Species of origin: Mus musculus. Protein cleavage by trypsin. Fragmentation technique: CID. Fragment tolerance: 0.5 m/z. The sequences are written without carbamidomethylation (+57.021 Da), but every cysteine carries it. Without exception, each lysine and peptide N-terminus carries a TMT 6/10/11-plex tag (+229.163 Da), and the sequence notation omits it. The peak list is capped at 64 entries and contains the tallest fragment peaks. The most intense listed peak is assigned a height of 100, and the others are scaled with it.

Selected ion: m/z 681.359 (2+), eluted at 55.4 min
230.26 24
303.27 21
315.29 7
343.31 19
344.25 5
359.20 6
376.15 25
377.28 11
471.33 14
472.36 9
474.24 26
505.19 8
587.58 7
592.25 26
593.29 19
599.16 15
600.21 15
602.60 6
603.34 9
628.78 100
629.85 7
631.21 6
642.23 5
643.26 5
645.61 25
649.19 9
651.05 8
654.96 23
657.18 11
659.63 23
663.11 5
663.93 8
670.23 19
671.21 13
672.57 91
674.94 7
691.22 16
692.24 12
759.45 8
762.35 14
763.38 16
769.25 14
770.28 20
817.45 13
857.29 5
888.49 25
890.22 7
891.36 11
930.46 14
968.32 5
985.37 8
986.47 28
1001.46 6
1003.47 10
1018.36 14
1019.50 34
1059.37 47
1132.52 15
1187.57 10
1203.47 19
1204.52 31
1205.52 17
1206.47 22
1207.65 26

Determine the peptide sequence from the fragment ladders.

Precursor: m/z 681.359; charge: 2+; neutral mass: 1360.703 Da.

y series read C-terminus first; origin at water plus a proton (19.018):
y2 303.27: +284.25 = a gap that may be F + H, or H + M(+15.99), or Q + R (this step gives no order)
y 759.45: +456.18 = a gap that may be K(+229.16) + V (this step gives no order)
y 888.49: +129.04 = E
y 1003.47: +114.98 = D
Going from the last y ion to the whole peptide (MH+): 358.24 = E with the terminal +229.16

b ladder (N-terminus first), start = proton (1.007):
b1 359.20: +358.19 = E with the terminal +229.16
b2 474.24: +115.04 = D
b3 603.34: +129.10 = E
b5 817.45: +214.11 = a gap that may be D + V, or L/I + T (this step gives no order)
b6 930.46: +113.01 = L/I
b7 1059.37: +128.91 = E
b8 1187.57: +128.20 = Q
Delta (MH+ - H2O - last b): 156.13 = R

These steps get as far as EDE[214.11]LEQR, leaving the gaps open. Mass does not tell L from I, so L stands for either.

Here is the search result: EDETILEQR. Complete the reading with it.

TI weighs 214.132, for the gap of 214.11.
The peptide's calculated mass is 1360.704 Da.

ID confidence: high, 99%
Peak identities: 303.27 is y2; 759.45 is y6; 888.49 is y7; 1003.47 is y8; 359.20 is b1; 474.24 is b2; 603.34 is b3; 817.45 is b5; 930.46 is b6; 1059.37 is b7; 1187.57 is b8; 985.37 is y8-H2O; 986.47 is y8-NH3; 672.57 is precursor-H2O^2